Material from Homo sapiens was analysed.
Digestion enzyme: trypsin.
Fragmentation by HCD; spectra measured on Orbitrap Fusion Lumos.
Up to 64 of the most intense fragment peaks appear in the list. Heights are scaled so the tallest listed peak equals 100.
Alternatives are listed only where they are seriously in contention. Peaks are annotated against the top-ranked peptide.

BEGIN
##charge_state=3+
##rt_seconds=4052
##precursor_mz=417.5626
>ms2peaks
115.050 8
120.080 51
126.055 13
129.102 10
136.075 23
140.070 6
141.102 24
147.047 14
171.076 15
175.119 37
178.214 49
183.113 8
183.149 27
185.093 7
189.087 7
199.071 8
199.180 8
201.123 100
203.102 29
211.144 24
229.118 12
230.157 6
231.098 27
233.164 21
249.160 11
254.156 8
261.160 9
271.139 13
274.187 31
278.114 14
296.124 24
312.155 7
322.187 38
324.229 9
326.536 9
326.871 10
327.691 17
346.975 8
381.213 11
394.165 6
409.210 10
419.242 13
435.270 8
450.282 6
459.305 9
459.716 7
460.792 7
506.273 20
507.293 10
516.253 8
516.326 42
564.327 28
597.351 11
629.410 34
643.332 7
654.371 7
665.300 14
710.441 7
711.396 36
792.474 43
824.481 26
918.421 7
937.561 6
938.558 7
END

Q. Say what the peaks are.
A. {"a2": 201.123, "y5": 792.474, "y3": 516.326, "y1": 175.119, "y4": 629.410, "y2": 274.187, "imm(Y)": 136.075, "b2": 229.118, "b3-H2O": 312.155}

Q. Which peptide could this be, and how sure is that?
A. DLTEYLK(gg)VR
Est. probability: 99%

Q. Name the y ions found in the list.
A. y1, y2, y3, y4 and y5.